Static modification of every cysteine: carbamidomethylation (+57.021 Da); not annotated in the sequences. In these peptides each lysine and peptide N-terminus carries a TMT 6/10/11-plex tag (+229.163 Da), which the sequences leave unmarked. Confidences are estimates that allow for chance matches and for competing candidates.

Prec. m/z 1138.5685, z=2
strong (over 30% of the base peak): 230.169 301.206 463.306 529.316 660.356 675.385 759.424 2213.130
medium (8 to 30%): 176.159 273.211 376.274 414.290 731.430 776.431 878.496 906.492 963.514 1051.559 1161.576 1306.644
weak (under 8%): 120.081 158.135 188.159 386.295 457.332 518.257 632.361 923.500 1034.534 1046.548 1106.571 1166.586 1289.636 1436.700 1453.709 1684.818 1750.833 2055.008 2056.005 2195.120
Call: ALDMVFGM[Oxidation]DQFTPDSK
Posterior probability: 99%
Other possibilities: none
PTMs: oxidation on M8
Formula: C95[13C]8H160N20[15N]2O31S2
Theoretical neutral mass: 2275.1270 Da
Mass error: -2.0 ppm
Share of listed intensity explained: 85%
Bonds covered: 14 of 15
Observed mass: 2275.122 Da
Labelled peaks: 120.081 [imm(F)], 230.169 [cleaved tag], 273.211 [a1], 301.206 [b1], 376.274 [y1], 386.295 [a2], 414.290 [b2], 463.306 [y2], 529.316 [b3], 632.361 [a4], 660.356 [b4], 675.385 [y4], 731.430 [a5], 759.424 [b5], 776.431 [y5], 878.496 [a6], 906.492 [b6], 923.500 [y6], 963.514 [b7], 1034.534 [y7-NH3], 1046.548 [b8-CH4SO], 1051.559 [y7], 1106.571 [parent-CH4SO 2+], 1161.576 [b9-CH4SO], 1166.586 [y8], 1289.636 [b10-CH4SO], 1306.644 [y10-CH4SO], 1436.700 [b11-CH4SO], 1453.709 [y11-CH4SO]

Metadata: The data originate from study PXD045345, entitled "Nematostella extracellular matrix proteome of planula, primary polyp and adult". The sample material stems from Nematostella vectensis. Recorded for this sample: material: decellularized mesoglea (extracellular matrix). The peptides come from proteins digested with trypsin. Data acquired on Q Exactive.